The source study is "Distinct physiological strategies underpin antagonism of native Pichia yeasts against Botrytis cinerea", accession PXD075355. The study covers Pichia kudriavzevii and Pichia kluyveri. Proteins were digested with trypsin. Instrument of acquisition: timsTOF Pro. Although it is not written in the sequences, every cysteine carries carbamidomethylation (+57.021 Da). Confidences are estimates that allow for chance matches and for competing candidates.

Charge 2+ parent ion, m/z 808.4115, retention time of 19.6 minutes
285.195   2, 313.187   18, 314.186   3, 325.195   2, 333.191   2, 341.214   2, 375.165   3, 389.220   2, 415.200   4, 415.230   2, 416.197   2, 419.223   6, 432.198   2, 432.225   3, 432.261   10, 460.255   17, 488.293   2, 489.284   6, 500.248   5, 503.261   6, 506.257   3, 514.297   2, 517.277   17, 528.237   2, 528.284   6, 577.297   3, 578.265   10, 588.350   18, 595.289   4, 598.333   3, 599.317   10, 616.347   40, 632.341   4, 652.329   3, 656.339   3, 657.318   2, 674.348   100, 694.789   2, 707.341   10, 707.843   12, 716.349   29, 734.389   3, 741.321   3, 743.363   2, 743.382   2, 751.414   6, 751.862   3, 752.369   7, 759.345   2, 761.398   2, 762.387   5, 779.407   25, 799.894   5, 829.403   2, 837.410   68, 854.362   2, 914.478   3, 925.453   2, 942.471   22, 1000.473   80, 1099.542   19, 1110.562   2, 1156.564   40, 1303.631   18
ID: LAQFGVYYPASSNAK
Confidence: very strong
Modifications: none; Precursor error: +2.6 ppm; Bonds covered: 11 of 14; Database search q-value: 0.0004; Taxon: Pichia kluyveri; Neutral mass: 1614.808 Da; Residues the ladder does not order: S12-K15
Matched peaks: 285.195 (a3); 313.187 (b3); 419.223 (y4); 432.225 (internal-QFGV); 432.261 (a4); 460.255 (b4); 489.284 (a5); 500.248 (b5-NH3); 506.257 (y5); 517.277 (b5); 528.237 (internal-PASSNA); 577.297 (y6); 588.350 (a6); 598.333 (b6-H2O); 599.317 (b6-NH3); 616.347 (b6); 656.339 (y7-H2O); 657.318 (y7-NH3); 674.348 (y7); 707.341 (y13-H2O²⁺); 707.843 (y13-NH3²⁺); 716.349 (y13²⁺); 751.414 (a7); 751.862 (y14²⁺); 761.398 (b7-H2O); 762.387 (b7-NH3); 779.407 (b7); 799.894 (parent-NH3²⁺); 837.410 (y8); 914.478 (a8); 925.453 (b8-NH3); 942.471 (b8); 1000.473 (y9); 1099.542 (y10); 1110.562 (b10); 1156.564 (y11); 1303.631 (y12)